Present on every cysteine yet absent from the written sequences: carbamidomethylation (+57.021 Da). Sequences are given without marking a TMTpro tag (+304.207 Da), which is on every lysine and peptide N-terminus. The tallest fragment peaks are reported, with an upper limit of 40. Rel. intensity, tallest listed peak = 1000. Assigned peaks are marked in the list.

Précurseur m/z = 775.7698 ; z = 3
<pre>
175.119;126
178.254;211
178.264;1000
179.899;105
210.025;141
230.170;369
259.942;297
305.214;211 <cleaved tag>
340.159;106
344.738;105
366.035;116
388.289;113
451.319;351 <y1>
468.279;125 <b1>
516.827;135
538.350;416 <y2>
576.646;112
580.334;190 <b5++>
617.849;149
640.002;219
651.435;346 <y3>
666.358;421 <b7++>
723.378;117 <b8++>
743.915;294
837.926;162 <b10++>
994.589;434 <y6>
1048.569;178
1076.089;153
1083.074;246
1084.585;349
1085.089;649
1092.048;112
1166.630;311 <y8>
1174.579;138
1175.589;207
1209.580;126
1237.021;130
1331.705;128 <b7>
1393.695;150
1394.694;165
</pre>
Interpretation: YSGKDGN(deam)NTQLSK
Est. probability: 98%
Molecular formula: C82[13C]21H168N20[15N]6O33; Monoisotopic mass: 2324.2794 Da; Intensity explained: 34%; Bonds covered: 7 of 12; Measured neutral mass: 2324.288 Da; Order taken from the database: S2-D5, G6-N7, T9-Q10

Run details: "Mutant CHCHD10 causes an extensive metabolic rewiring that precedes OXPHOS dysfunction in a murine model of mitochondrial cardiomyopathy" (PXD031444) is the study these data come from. The sample originates from Mus musculus. Experimental condition: material: heart. The peptides come from proteins digested with trypsin. Instrument used: Orbitrap Fusion Lumos. Fragmentation used: HCD.